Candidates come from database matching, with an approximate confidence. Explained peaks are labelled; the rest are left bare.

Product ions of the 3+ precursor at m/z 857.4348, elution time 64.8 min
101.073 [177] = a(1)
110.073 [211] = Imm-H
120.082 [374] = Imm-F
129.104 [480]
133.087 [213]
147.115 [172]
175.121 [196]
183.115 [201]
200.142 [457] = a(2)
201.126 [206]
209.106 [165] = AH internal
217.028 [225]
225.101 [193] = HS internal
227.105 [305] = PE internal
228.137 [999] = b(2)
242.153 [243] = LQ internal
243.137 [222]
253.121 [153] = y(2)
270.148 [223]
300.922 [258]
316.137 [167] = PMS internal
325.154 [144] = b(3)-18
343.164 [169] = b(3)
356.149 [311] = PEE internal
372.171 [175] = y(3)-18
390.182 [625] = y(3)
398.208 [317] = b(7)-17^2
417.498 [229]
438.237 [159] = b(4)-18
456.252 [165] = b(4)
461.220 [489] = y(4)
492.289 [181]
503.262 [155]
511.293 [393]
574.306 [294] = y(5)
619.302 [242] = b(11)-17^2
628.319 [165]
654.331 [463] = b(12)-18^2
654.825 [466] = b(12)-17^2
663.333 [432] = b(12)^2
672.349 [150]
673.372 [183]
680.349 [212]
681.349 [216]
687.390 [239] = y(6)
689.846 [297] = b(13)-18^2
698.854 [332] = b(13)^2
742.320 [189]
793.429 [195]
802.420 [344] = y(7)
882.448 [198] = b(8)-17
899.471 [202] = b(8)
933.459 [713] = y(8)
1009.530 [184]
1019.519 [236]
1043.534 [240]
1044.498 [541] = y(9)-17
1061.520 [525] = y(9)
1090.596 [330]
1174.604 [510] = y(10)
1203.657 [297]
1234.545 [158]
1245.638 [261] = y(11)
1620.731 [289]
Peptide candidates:
1) QVDLKPMSPEEAALQMDLLAHSF, probability 0.99
Mods: none | Calculated monoisotopic mass: 2569.2556 Da | Share of listed intensity explained: 65% | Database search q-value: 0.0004 | Protein: Ribosome hibernation promoting factor (raiA, A0AB35G175) | Location: 130-152 | Taxon: Leuconostoc gelidum | Termini: one end was not made by the enzyme | Residues the ladder does not order: Q1-V2, K5-S8, P9-A12, S22-F23

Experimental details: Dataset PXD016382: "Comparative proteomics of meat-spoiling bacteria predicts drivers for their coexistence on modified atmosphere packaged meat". Recorded for this sample: material: bacterial cells; medium: meat simulation medium; time: exponential growth phase. Proteins were cut into peptides with trypsin. Mass spectrometer: Q Exactive HF-X. Fragmentation method: HCD.